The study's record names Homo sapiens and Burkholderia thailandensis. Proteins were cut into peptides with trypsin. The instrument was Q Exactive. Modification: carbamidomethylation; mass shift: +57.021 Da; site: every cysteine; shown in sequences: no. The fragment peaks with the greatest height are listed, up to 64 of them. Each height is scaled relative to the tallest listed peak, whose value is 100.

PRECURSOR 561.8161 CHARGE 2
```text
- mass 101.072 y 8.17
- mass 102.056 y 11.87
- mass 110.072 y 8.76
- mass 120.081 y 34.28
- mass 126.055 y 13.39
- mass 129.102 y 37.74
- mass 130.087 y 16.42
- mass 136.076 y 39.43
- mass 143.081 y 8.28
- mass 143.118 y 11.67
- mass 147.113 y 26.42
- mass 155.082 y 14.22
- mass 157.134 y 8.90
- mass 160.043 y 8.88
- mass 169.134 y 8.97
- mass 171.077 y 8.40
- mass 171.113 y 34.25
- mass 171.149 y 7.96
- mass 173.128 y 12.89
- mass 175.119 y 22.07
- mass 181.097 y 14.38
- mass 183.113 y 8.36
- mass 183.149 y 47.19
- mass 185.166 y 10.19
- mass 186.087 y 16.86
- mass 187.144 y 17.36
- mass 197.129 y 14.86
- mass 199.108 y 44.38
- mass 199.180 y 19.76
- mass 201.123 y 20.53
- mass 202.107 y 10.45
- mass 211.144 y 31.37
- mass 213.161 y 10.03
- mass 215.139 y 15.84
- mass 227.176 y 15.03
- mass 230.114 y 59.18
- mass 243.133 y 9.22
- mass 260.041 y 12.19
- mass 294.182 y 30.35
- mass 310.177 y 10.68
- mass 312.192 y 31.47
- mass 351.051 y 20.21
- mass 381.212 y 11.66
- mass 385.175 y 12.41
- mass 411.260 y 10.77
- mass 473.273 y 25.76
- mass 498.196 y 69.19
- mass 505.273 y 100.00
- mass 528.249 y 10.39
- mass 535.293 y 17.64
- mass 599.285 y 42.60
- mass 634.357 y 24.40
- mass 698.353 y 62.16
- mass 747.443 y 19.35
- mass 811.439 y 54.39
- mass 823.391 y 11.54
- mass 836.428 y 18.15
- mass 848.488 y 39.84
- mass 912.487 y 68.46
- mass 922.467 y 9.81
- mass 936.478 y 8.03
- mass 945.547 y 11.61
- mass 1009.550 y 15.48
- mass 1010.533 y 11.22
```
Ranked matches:
1. LPTLVAM(+15.99)AYK [firm]
Elemental formula: C52H87N11O14S; Monoisotopic mass: 1121.6155 Da; Share of listed intensity explained: 63%; Protein match: Citrate synthase (gltA, A0AAW9CW84); Taxon: Burkholderia thailandensis; Measured neutral mass: 1121.618 Da; Residues whose order the peaks leave open: none
Marked peaks: 129.102: y1-H2O, 130.087: y1-NH3, 136.076: Y immonium, 143.118: int(VA-CO), 147.113: y1, 171.113: int(VA), 181.097: int(PT-H2O), 183.149: a2, 185.166: int(LV-CO), 187.144: int(TL-CO), 197.129: int(TL-H2O), 199.108: int(PT), 211.144: b2, 213.161: int(LV), 215.139: int(TL), 294.182: b3-H2O, 310.177: y2, 312.192: b3, 381.212: y3, 411.260: int(PTLV), 473.273: y9-CH4SO++, 505.273: y9++, 528.249: y4, 599.285: y5, 634.357: y6-CH4SO, 698.353: y6, 747.443: y7-CH4SO, 811.439: y7, 848.488: y8-CH4SO, 912.487: y8, 945.547: y9-CH4SO